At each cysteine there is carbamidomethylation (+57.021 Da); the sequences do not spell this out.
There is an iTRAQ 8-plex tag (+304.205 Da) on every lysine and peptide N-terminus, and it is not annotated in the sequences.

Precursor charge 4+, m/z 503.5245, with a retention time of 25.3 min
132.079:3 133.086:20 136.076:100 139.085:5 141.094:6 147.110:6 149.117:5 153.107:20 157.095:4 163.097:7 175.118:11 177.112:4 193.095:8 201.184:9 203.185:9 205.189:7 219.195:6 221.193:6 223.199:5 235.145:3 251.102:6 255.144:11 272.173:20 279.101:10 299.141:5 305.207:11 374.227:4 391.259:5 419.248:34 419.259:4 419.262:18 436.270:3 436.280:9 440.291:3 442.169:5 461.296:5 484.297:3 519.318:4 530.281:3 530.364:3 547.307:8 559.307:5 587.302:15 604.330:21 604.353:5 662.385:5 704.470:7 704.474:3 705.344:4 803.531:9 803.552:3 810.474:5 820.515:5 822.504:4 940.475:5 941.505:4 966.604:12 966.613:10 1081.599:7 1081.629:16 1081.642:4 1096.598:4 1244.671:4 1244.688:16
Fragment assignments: {"136.076": "imm Y", "604.330": "b3", "272.173": "y2", "1244.688": "y7", "1081.629": "y6", "587.302": "b3-NH3", "966.604": "y5", "175.118": "y1", "255.144": "y2-NH3", "803.531": "y4", "547.307": "b2", "391.259": "a1", "419.259": "b1", "519.318": "a2", "530.281": "b2-NH3", "704.474": "y3"}
Possible peptides:
* NQGYYDYVKPR [very high]
Molecular formula: C78[13C]14H139N23[15N]2O25 | Share of listed intensity explained: 44% | Cleavages seen: 10 of 10 | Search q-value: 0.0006 | Source protein: 2-oxoglutarate dehydrogenase complex component E1 (OGDH, A0ABI7XWC9) | Protein positions: 1154-1164 | Precursor neutral mass: 2010.069 Da

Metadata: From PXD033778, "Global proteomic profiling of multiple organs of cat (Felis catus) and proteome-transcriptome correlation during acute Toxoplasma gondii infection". The sample is from Felis catus. Conditions of this sample: time: 7 days post-infection. Digestion protease: trypsin. For these measurements the instrument was TripleTOF 5600.